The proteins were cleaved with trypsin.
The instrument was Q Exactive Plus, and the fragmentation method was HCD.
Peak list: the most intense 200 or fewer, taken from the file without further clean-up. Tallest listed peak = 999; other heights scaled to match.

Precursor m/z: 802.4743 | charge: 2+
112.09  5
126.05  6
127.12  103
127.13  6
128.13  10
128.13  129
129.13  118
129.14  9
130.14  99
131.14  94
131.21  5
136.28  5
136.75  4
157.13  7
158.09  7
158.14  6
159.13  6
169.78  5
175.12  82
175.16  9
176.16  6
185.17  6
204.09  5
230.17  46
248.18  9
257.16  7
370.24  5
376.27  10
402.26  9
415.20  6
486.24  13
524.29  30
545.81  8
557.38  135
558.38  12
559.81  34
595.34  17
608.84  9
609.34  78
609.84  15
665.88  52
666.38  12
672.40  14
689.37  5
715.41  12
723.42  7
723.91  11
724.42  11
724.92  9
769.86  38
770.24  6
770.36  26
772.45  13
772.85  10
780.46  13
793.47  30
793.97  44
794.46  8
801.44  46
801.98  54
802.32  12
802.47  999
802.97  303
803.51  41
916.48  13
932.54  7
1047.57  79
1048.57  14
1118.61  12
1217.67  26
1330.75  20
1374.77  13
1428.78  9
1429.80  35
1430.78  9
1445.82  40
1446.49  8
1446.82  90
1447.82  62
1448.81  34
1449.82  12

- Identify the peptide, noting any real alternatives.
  {"(+229.16)-TK(+229.16)DEDAVIVR": "near certain"}

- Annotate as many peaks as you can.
  m/z 112.09: R-17 immonium
m/z 127.12: reporter ion
m/z 127.13: reporter ion
m/z 128.13: reporter ion
m/z 128.13: reporter ion
m/z 129.13: reporter ion
m/z 129.14: reporter ion
m/z 130.14: reporter ion
m/z 131.14: reporter ion
m/z 158.09: y1-17
m/z 175.12: y1
m/z 230.17: whole tag
m/z 257.16: y2-17
m/z 370.24: y3-17
m/z 524.29: b5^2
m/z 557.38: y5
m/z 558.38: y5 iso1
m/z 559.81: b6^2
m/z 609.34: b7^2
m/z 609.84: b7^2 iso1
m/z 665.88: b8^2
m/z 666.38: b8^2 iso1
m/z 672.40: y6
m/z 715.41: b9^2
m/z 793.47: precursor-18^2
m/z 793.97: precursor-17^2
m/z 794.46: precursor-17^2 iso1
m/z 802.47: precursor^2
m/z 802.97: precursor^2 iso1
m/z 916.48: y8
m/z 932.54: b4
m/z 1047.57: b5
m/z 1048.57: b5 iso1
m/z 1118.61: b6
m/z 1217.67: b7
m/z 1330.75: b8